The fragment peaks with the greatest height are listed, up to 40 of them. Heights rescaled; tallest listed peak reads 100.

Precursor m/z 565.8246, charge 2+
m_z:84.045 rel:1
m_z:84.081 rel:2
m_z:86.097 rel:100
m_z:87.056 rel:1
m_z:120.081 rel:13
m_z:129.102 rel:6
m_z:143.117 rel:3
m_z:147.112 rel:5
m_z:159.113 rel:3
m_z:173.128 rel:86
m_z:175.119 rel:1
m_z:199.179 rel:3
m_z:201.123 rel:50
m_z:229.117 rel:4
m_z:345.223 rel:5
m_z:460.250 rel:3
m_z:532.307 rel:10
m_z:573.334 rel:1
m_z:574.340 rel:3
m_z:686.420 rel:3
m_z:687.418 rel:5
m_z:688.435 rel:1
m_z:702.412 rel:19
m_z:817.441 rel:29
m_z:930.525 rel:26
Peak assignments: [(84.08, "immonium K-NH3"), (86.10, "immonium L/I"), (87.06, "immonium N"), (129.10, "y1-H2O"), (147.11, "y1"), (173.13, "a2"), (201.12, "b2"), (229.12, "internal LD"), (532.31, "y5"), (702.41, "y7"), (817.44, "y8"), (930.53, "y9")]
Rank 1: SLLDGLSNLAK
Probability correct: 0.99
Modified residues: none; Molecular formula: C49H87N13O17; Monoisotopic mass: 1129.6343 Da; Precursor mass error: +0.3 ppm; Intensity explained: 88%; Cleavages seen: 5 of 10; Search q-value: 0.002

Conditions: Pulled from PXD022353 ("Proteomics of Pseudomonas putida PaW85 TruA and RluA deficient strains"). The sample originates from Pseudomonas putida KT2440. Sample details: strain: PaW85 (KT2440 isogenic); material: whole cells; genotype: truA deletion; medium: M9 glucose + casamino acids; time: mid-log phase. Proteolysis: trypsin. What were the spectra measured on? LTQ Orbitrap XL.